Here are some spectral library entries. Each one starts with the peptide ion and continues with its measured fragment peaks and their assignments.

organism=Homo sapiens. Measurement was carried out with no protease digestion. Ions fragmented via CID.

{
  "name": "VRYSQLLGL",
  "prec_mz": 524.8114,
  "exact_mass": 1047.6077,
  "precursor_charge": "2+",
  "productMz": [151.133, 166.086, 173.129, 189.124, 219.134, 245.186, 253.118, 302.207, 366.203, 376.223, 377.227, 403.196, 415.292, 416.756, 421.748, 422.242, 427.231, 428.275, 430.753, 433.267, 433.759, 442.272, 445.266, 450.259, 450.753, 456.282, 459.264, 459.737, 464.337, 479.286, 492.762, 501.809, 505.285, 506.292, 506.801, 507.296, 515.807, 516.315, 543.261, 570.336, 592.336, 634.332, 666.421, 670.317, 671.319, 672.322, 683.421, 692.299, 707.361, 747.416, 754.410, 761.432, 770.456, 793.448, 796.505, 804.438, 805.384, 829.483, 835.397, 860.500, 883.536, 916.516, 917.521, 918.471],
  "RelativeIntensity": [3, 6, 3, 13, 5, 6, 22, 6, 5, 5, 6, 20, 4, 6, 3, 3, 5, 3, 18, 3, 5, 15, 4, 5, 4, 4, 23, 100, 4, 4, 5, 4, 3, 4, 6, 5, 4, 5, 4, 7, 3, 8, 3, 3, 7, 9, 18, 3, 3, 24, 4, 4, 3, 3, 45, 3, 30, 14, 5, 58, 12, 4, 13, 8],
  "label": ["", "", "", "y2", "", "", "", "y3", "", "", "", "", "y4", "", "b7-H2O^2+", "b7-NH3^2+", "", "", "b7^2+", "", "", "", "", "b8-H2O^2+", "b8-NH3^2+", "", "b8^2+", "", "", "", "", "", "", "", "", "", "precursor-H2O^2+", "", "", "", "", "b5", "", "", "", "", "", "", "", "b6", "", "", "", "y7", "", "", "", "", "", "b7", "", "", "b8", ""]
}
Estimated probability: 0.99